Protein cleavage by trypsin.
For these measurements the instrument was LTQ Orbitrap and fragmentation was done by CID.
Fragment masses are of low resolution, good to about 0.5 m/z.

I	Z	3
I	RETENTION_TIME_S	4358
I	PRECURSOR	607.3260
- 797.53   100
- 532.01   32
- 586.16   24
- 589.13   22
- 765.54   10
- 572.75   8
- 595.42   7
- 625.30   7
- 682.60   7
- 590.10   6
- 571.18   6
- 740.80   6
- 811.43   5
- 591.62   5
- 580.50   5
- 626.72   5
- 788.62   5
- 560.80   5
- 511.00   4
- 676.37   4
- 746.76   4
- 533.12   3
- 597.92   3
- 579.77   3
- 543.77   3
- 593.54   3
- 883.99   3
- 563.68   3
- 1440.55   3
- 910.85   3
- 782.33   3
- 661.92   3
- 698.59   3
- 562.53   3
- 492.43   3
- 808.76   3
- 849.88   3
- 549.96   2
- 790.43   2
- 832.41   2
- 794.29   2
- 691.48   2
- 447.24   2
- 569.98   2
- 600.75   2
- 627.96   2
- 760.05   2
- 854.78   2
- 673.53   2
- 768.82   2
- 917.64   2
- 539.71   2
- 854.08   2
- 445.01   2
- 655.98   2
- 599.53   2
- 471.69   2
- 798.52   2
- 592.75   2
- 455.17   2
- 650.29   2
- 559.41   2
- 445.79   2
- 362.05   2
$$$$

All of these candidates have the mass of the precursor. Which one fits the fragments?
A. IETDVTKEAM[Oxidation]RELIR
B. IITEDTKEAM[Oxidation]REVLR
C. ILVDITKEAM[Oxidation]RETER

(B)
Matched fragment ions of the b and y series: 1 for A, 8 for B and 4 for C.

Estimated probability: 0.99
Explained peaks:
* 532.01 = y13^3
* 682.60 = y11^2
* 797.53 = y13^2
* 854.08 = y14^2